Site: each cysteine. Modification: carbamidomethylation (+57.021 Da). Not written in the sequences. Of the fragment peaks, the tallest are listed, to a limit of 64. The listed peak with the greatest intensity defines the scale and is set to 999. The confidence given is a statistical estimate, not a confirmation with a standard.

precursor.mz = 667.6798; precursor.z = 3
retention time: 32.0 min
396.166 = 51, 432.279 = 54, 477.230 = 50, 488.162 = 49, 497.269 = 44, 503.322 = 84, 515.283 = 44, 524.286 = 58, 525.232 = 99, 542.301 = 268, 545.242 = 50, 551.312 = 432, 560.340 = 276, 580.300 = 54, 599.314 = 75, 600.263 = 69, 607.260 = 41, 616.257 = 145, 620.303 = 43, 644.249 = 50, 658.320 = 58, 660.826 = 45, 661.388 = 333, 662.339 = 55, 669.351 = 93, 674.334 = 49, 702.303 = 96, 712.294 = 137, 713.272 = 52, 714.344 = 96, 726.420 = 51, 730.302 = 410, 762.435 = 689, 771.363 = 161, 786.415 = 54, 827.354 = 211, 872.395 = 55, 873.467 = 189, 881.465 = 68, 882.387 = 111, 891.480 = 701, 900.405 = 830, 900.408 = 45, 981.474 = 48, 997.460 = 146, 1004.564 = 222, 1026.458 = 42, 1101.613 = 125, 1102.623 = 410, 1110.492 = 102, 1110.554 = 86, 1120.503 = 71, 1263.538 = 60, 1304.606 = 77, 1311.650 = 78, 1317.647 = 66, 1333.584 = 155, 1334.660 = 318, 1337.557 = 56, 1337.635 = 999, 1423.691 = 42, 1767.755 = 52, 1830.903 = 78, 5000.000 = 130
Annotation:
y4: 432.279
y5 +A: 503.322
y6 +G: 560.340
y7 +T: 661.388
y8 +T: 762.435
y9 +E: 891.480
y10 +L: 1004.564
y11 +P: 1101.613
y11 2+: 551.312
y18: 1830.903
b6: 599.314
b7 +D: 714.344
b8 +G: 771.363
b9 +E: 900.405
b10 +P: 997.460
b11 +L: 1110.554
b12 2+ +E: 620.303
y9-H2O: 873.467
b5-H2O: 524.286
b9-H2O: 882.387
Top hit: AVNKEGDGEPLETTGATLAK
Probability: 99%
Theoretical neutral mass: 2000.0062 Da
Bonds covered: 12 of 19
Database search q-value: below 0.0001
Measured neutral mass: 2000.018 Da
Order taken from the database: A1-V2, N3-G6, T17-K20

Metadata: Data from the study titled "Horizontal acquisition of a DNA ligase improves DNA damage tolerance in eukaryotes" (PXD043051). Species: Adineta vaga. Soluble protein extraction by Dounce lysis, dialysis, FASP tryptic digestion, nanoUHPLC (C18 25 cm) on timsTOF Pro (Bruker) nanoLC-MS/MS. Sample details: material: whole animal soluble protein extract. Cleavage enzyme: trypsin. Instrument for these spectra: timsTOF Pro.